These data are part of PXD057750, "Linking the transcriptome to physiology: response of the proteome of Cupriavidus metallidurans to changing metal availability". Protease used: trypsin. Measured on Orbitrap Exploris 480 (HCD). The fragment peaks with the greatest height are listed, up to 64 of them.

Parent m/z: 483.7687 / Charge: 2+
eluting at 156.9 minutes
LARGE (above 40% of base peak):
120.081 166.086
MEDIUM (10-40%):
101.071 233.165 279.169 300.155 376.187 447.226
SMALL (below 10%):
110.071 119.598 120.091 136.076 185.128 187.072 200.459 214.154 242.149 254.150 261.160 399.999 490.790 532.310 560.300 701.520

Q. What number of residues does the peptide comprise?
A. The peptide has 8 residues.

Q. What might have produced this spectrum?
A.
1. FLDALQLF (prob. 0.99)

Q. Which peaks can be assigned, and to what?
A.
imm(Q)	101.07
imm(F)	120.08
y1	166.09
internal-AL	185.13
internal-DA	187.07
internal-LQ-CO	214.15
a2	233.17
internal-LQ	242.15
b2	261.16
y2	279.17
internal-LDA	300.16
b3	376.19
b4	447.23
a5	532.31
b5	560.30

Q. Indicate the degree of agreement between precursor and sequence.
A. m/z calculated: 483.7684. Resulting error: +0.6 ppm.

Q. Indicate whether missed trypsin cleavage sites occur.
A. None present.